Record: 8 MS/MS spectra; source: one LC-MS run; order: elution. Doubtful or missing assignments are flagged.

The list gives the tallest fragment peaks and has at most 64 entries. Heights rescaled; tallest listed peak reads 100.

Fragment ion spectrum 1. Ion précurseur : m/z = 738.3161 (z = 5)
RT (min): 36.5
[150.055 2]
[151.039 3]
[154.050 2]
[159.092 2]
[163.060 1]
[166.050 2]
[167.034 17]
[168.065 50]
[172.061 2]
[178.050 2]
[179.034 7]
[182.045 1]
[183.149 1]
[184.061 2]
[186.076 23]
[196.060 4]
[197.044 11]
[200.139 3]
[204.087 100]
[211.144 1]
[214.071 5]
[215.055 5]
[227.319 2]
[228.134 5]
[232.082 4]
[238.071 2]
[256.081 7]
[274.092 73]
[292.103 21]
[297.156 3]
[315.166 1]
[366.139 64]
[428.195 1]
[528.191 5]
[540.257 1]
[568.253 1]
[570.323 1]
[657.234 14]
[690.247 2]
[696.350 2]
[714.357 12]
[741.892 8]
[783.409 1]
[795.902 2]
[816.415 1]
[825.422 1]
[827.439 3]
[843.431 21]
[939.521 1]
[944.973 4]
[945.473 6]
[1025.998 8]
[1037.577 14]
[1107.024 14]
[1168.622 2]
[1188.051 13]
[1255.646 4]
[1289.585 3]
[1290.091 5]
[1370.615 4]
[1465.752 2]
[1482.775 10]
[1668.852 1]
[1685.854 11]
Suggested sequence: N[Glycan:HexNAc4Hex5NeuAc2]LSMPLLPADFHK (highly likely, 90%)
Share of listed intensity explained: 82%
Backbone bonds with an ion: 5 of 12
Precursor neutral mass: 3686.544 Da
Ion assignments: 168.065 (HexNAc-2H2O oxonium) | 183.149 (int. PL-28) | 186.076 (HexNAc-H2O oxonium) | 200.139 (a2) | 204.087 (HexNAc oxonium) | 211.144 (int. PL) | 228.134 (b2) | 274.092 (NeuAc-H2O oxonium) | 292.103 (NeuAc oxonium) | 297.156 (b3-18) | 315.166 (b3) | 366.139 (HexHexNAc oxonium) | 428.195 (b4-18) | 528.191 (Hex2HexNAc oxonium) | 568.253 (int. PADFH) | 657.234 (HexHexNAcNeuAc oxonium) | 696.350 (y6-18) | 714.357 (y6) | 741.892 (Y0^2) | 827.439 (y7) | 843.431 (Y1^2) | 944.973 (Y2^2) | 945.473 (Y2^2 isotope) | 1025.998 (Y3^2) | 1037.577 (y9) | 1107.024 (Y4^2) | 1168.622 (y10) | 1188.051 (Y5^2) | 1255.646 (y11) | 1482.775 (Y0) | 1685.854 (Y1)

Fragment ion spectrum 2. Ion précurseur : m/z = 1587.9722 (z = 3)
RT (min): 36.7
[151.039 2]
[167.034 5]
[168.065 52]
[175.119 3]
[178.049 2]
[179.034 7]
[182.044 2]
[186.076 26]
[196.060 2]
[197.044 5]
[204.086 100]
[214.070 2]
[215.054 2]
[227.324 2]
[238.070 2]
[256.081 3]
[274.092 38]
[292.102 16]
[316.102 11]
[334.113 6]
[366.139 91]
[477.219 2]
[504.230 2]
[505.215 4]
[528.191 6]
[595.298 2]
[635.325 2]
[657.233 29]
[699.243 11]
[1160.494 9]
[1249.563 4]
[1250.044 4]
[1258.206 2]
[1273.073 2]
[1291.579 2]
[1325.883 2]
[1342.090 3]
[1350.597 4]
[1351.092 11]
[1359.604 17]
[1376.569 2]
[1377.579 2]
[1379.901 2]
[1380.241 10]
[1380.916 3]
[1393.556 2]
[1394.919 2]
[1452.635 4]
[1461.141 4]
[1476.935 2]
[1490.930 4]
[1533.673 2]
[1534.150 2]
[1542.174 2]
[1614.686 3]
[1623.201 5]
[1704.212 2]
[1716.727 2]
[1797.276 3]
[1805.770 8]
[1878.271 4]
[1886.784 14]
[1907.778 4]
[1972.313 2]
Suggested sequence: no confident match
Precursor neutral mass: 4760.895 Da

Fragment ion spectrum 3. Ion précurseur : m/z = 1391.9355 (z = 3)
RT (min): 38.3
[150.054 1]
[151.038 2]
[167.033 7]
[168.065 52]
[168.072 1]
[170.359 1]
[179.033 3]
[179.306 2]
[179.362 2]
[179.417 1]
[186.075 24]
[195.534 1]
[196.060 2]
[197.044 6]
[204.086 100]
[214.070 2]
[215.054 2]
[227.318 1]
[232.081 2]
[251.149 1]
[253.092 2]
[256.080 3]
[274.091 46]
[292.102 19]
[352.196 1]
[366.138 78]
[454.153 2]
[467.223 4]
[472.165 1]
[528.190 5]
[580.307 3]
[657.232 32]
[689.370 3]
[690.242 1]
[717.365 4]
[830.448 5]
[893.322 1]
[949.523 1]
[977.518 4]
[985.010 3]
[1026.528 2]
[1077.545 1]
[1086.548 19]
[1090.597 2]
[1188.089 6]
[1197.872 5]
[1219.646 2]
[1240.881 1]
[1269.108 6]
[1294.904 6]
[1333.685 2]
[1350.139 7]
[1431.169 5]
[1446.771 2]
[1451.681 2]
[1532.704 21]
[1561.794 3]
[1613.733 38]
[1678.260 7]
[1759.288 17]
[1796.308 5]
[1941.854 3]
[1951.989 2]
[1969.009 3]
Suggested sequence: TIHDLHLFIENIDFN[Glycan:HexNAc4Hex5NeuAc2]K (highly likely, 90%)
Share of listed intensity explained: 74%
Backbone bonds with an ion: 11 of 15
Precursor neutral mass: 4172.785 Da
Ion assignments: 168.065 (HexNAc-2H2O oxonium) | 186.075 (HexNAc-H2O oxonium) | 204.086 (HexNAc oxonium) | 251.149 (int. IH) | 253.092 (int. HD) | 274.091 (NeuAc-H2O oxonium) | 292.102 (NeuAc oxonium) | 352.196 (b3) | 366.138 (HexHexNAc oxonium) | 467.223 (b4) | 528.190 (Hex2HexNAc oxonium) | 580.307 (b5) | 657.232 (HexHexNAcNeuAc oxonium) | 689.370 (a6) | 717.365 (b6) | 830.448 (b7) | 949.523 (a8) | 977.518 (b8) | 985.010 (Y0^2) | 1086.548 (Y1^2) | 1090.597 (b9) | 1188.089 (Y2^2) | 1219.646 (b10) | 1269.108 (Y3^2) | 1333.685 (b11) | 1350.139 (Y4^2) | 1431.169 (Y5^2) | 1446.771 (b12) | 1561.794 (b13) | 1969.009 (Y0)

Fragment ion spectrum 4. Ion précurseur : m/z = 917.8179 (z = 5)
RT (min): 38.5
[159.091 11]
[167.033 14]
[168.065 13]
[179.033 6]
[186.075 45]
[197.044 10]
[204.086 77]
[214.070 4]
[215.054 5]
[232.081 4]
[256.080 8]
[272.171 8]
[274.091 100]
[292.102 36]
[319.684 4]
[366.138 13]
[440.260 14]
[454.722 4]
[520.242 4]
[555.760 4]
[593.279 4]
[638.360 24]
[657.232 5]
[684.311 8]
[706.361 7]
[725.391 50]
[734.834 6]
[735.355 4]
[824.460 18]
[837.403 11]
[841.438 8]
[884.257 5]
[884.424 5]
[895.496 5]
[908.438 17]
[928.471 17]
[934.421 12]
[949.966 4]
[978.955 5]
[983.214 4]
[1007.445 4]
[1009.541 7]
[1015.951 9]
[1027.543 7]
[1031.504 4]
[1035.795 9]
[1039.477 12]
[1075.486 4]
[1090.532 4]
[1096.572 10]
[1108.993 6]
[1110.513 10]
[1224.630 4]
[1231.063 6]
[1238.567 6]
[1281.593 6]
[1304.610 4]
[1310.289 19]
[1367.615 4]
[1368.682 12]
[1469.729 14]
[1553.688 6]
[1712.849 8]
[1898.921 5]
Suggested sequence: GVAHNNLMAMAQETGDNLYWGSVTGSQSNAVSPTPAPR with O-linked sugar of composition HexNAc1Hex1NeuAc1 (+656.228 Da); the site is not settled (highly likely, 90%)
Precursor neutral mass: 4584.053 Da
Ion assignments: 159.091 (imm W) | 168.065 (HexNAc-2H2O oxonium) | 186.075 (HexNAc-H2O oxonium) | 204.086 (HexNAc oxonium) | 272.171 (y2) | 274.091 (NeuAc-H2O oxonium) | 292.102 (NeuAc oxonium) | 319.684 (y6^2) | 366.138 (HexHexNAc oxonium) | 440.260 (y4) | 454.722 (b9^2) | 520.242 (b10^2) | 555.760 (b11^2) | 593.279 (b6) | 638.360 (y6) | 657.232 (HexHexNAcNeuAc oxonium) | 684.311 (b13^2) | 706.361 (b7) | 725.391 (y7) | 734.834 (b14^2) | 824.460 (y8) | 837.403 (b8) | 895.496 (y9) | 908.438 (b9) | 934.421 (b18^2) | 949.966 (y19^2) | 1007.445 (b19-17^2) | 1009.541 (y10) | 1015.951 (b19^2) | 1031.504 (y20^2) | 1039.477 (b10) | 1096.572 (y11) | 1108.993 (b20^2) | 1110.513 (b11) | 1224.630 (y12) | 1238.567 (b12) | 1310.289 (Y0^3) | 1367.615 (b13) | 1368.682 (y14) | 1469.729 (y15) | 1712.849 (y18) | 1898.921 (y19)

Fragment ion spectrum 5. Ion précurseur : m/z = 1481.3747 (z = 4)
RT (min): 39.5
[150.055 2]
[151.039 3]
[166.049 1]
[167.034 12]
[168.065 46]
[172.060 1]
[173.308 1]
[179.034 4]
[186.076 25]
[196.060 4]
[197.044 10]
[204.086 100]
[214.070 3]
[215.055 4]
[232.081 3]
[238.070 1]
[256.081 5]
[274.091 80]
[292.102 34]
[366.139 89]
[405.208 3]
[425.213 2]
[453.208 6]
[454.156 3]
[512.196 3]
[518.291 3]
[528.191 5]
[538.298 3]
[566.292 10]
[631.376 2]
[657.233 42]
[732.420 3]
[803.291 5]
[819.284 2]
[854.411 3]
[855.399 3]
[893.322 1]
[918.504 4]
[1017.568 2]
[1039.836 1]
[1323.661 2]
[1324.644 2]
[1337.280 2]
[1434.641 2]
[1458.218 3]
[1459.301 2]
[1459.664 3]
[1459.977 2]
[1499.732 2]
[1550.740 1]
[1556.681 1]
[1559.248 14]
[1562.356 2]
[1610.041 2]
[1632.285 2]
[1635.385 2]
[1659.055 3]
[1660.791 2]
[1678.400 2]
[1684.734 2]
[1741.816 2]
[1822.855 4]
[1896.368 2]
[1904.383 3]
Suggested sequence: no confident match
Precursor neutral mass: 5921.470 Da

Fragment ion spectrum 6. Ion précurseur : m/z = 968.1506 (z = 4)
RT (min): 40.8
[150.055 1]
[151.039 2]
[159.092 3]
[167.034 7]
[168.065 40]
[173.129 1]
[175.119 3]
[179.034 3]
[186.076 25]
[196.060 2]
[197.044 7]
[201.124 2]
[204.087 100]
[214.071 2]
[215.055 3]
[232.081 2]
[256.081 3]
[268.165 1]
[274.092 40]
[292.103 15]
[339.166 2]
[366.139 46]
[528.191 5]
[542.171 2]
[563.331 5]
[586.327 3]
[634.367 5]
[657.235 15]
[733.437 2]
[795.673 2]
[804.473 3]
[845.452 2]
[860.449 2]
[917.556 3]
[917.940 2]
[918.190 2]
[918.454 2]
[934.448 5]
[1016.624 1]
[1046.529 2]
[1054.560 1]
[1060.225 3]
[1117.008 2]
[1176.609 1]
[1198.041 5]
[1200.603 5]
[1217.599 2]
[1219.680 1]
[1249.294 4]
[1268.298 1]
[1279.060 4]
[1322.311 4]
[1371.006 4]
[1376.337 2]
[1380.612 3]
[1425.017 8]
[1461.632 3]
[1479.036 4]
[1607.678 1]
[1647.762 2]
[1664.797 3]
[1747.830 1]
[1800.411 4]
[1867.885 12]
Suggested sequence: GC[Carbamidomethyl]N[Glycan:HexNAc4Hex5NeuAc2]DSDVLAVAGFALR (highly likely, 90%)
Share of listed intensity explained: 74%
Backbone bonds with an ion: 7 of 15
Precursor neutral mass: 3868.573 Da
Ion assignments: 168.065 (HexNAc-2H2O oxonium) | 175.119 (y1) | 186.076 (HexNAc-H2O oxonium) | 204.087 (HexNAc oxonium) | 274.092 (NeuAc-H2O oxonium) | 292.103 (NeuAc oxonium) | 366.139 (HexHexNAc oxonium) | 528.191 (Hex2HexNAc oxonium) | 563.331 (y5) | 634.367 (y6) | 657.235 (HexHexNAcNeuAc oxonium) | 733.437 (y7) | 804.473 (y8) | 917.556 (y9) | 934.448 (Y1^2) | 1016.624 (y10) | 1117.008 (Y3^2) | 1198.041 (Y4^2) | 1279.060 (Y5^2) | 1664.797 (Y0) | 1867.885 (Y1)

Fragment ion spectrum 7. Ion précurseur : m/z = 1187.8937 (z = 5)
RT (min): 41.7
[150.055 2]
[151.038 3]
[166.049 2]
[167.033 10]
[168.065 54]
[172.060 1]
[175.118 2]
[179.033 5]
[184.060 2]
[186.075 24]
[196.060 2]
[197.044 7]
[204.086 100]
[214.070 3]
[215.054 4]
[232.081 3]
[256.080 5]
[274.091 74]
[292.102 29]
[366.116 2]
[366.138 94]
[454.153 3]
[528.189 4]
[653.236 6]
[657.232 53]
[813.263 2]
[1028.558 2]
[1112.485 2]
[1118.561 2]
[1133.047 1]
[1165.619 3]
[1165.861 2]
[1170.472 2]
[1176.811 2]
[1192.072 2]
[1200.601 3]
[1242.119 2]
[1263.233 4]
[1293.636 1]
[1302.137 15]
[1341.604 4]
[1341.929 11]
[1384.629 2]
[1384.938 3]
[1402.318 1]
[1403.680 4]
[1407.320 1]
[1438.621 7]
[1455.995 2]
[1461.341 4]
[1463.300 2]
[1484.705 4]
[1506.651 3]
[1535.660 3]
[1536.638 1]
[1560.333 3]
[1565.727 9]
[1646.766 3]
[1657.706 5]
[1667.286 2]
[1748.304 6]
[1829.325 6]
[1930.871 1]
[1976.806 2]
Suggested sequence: not identified
Precursor neutral mass: 5934.432 Da

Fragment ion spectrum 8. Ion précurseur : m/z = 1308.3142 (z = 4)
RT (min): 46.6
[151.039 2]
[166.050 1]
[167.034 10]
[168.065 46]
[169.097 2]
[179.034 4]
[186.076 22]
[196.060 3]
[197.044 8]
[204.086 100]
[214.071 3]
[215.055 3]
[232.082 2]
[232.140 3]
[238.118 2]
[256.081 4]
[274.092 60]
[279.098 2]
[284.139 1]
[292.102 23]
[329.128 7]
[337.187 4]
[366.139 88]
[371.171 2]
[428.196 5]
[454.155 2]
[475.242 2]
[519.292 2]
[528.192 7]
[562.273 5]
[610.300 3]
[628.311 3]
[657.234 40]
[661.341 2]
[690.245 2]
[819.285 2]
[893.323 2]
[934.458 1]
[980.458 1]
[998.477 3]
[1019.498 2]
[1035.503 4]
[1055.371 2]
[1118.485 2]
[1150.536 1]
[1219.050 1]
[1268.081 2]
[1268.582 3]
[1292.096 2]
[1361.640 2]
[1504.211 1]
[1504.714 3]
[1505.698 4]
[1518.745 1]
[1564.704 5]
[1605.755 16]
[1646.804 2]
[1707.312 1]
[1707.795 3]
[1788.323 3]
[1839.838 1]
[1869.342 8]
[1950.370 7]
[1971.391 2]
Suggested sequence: SIPAC[Carbamidomethyl]VPWSPYLFQPNDTC[Carbamidomethyl]IVSGWGR plus an N-glycan near 2223 Da; its composition is open (highly likely, 90%)
Precursor neutral mass: 5229.228 Da
Ion assignments: 168.065 (HexNAc-2H2O oxonium) | 169.097 (int. PA) | 186.076 (HexNAc-H2O oxonium) | 204.086 (HexNAc oxonium) | 232.140 (y2) | 284.139 (int. PW) | 329.128 (int. PAC[Carbamidomethyl]) | 366.139 (HexHexNAc oxonium) | 371.171 (int. PWS) | 428.196 (int. PAC[Carbamidomethyl]V) | 475.242 (y4) | 528.192 (Hex2HexNAc oxonium) | 562.273 (y5) | 610.300 (b6-18) | 628.311 (b6) | 661.341 (y6) | 934.458 (y8) | 980.458 (b9-18) | 998.477 (b9) | 1035.503 (y9) | 1150.536 (y10) | 1504.211 (Y0^2) | 1504.714 (Y0^2 isotope) | 1518.745 (b13) | 1605.755 (Y1^2) | 1646.804 (b14) | 1788.323 (Y3^2) | 1869.342 (Y4^2) | 1950.370 (Y5^2)

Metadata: Proteins digested either in solution (ISD) or by protein aggregation capture (PAC); optional plasma pretreatments coded SMSC and RPR; LC-MS/MS proteomics. Sample details: material: plasma. Proteolysis: trypsin. Acquired with HCD fragmentation.